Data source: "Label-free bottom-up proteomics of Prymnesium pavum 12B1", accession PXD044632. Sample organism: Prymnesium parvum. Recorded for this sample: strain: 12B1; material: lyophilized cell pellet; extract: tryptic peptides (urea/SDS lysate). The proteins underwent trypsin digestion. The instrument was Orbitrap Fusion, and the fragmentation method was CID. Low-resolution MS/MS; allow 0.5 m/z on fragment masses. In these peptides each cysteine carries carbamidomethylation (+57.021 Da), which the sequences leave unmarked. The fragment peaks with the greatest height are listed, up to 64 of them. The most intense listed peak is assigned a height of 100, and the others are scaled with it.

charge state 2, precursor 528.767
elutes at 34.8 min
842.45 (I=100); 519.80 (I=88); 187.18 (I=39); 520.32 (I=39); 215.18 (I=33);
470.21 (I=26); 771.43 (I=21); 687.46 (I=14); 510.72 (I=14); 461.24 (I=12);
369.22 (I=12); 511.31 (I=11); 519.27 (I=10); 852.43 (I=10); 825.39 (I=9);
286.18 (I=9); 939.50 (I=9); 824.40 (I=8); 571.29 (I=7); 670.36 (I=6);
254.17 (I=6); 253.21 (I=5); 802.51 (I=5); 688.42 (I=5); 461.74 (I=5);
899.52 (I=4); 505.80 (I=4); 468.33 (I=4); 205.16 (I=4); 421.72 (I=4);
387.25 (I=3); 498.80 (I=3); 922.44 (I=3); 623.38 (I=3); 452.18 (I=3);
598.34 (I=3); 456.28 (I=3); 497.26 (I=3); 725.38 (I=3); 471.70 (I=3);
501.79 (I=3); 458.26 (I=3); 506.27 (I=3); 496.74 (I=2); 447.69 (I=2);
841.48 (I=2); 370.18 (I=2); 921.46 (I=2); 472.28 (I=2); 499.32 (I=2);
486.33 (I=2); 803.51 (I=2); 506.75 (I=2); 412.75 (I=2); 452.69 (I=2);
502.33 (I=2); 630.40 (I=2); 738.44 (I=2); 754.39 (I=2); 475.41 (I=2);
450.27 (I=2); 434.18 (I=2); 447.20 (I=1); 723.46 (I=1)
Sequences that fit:
- TLATVHDNSV, secure, 99%
Modified residues: none
Theoretical neutral mass: 1055.5247 Da
Bond coverage: 8 of 9
Protein match: Uncharacterized protein (AB1Y20_001293, A0AB34KC49)
Location: 183-192
Taxon: Prymnesium parvum
Neutral mass: 1055.519 Da
Order taken from the database: T1-L2
Peak annotations:
- y8, 842.45
- precursor-H2O++, 519.80
- a2, 187.18
- b2, 215.18
- y7, 771.43
- b4-H2O, 369.22
- b8, 852.43
- y8-NH3, 825.39
- b3, 286.18
- b9, 939.50
- y8-H2O, 824.40
- y5, 571.29
- y6, 670.36
- b5-H2O, 468.33
- y2, 205.16
- y8++, 421.72
- b4, 387.25
- b9-NH3, 922.44
- b6, 623.38
- b4-H2O iso1, 370.18
- b9-H2O, 921.46
- b5, 486.33
- b7, 738.44
- y4, 434.18